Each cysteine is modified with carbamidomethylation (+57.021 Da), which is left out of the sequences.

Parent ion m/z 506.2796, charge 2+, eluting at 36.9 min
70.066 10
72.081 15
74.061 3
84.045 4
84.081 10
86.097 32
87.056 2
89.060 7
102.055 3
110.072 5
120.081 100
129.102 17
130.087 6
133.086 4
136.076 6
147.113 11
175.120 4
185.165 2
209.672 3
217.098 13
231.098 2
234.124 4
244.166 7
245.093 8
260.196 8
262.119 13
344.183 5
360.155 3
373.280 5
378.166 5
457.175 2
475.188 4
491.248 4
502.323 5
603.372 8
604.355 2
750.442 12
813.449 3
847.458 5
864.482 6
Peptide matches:
1. FNFTELLK, secure, 99%
Share of listed intensity explained: 76%
Backbone bonds with an ion: 7 of 7
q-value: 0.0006
Observed mass: 1010.545 Da
Cleavage: one end was not made by the enzyme
Peaks accounted for: Imm-T at 74.06; Imm-E-H2O at 84.05; Imm-K-NH3 at 84.08; Imm-L/I at 86.10; Imm-N at 87.06; Imm-E at 102.06; Imm-F at 120.08; y1-H2O at 129.10; y1-NH3 at 130.09; y1 at 147.11; int. TE at 231.10; a2 at 234.12; b2-NH3 at 245.09; y2 at 260.20; b2 at 262.12; int. TEL at 344.18; int. FTE-H2O at 360.16; y3 at 373.28; int. FTE at 378.17; int. FTEL at 491.25; y4 at 502.32; y5 at 603.37; y6 at 750.44; y7-NH3 at 847.46; y7 at 864.48

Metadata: The sample analysed here came from Ursus arctos arctos. Experimental condition: material: blood plasma (EDTA); extract: 50K MWCO filter permeate. The protease here was trypsin. The measurements used Q Exactive HF as the mass spectrometer and HCD for fragmentation.